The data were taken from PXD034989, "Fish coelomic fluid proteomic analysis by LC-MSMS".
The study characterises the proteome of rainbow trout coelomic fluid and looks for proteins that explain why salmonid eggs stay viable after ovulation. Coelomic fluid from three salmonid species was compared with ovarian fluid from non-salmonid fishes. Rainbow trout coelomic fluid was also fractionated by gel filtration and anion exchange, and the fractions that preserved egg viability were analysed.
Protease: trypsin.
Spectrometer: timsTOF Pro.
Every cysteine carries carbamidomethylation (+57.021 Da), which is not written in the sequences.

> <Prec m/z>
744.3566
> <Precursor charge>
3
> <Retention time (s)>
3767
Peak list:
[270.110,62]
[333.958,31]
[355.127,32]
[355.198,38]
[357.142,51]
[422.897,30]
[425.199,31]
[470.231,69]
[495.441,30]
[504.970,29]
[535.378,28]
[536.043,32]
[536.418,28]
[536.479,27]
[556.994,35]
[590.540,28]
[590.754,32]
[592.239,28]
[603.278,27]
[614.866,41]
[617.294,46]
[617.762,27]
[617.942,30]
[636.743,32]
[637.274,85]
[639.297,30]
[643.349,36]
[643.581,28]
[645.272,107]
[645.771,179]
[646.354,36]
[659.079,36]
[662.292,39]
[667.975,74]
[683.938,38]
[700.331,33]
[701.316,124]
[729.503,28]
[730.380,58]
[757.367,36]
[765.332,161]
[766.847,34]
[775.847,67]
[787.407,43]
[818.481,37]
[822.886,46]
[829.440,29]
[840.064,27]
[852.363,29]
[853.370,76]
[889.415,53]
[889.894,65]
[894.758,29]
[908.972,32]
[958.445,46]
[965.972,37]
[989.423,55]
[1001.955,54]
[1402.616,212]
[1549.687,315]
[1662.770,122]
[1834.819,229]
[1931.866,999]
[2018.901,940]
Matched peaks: y5 637.274 | y6 +Q 765.332 | y7 +S 852.363 | y8 +H 989.423 | y12(2+) 645.272 | y13 +L 1402.616 | y14 +F 1549.687 | y15 +I 1662.770 | y17 +GD 1834.819 | y18 +P 1931.866 | y19 +S 2018.901 | b8 829.440 | y15-H2O(2+) 822.886 | int PGD 270.110 | int SPGD 357.142 | int PGDIFL 643.349
Interpretation: LVSPGDIFLGGADHSQSSQCR (high, 99%)
Elemental formula: C93H147N29O33S
Monoisotopic mass: 2230.0437 Da
Share of listed intensity explained: 63%
From protein: Zona pellucida sperm-binding protein 3 (LOC116059683, A0A8C9XIF3)
Location: 86-106
Neutral mass: 2230.048 Da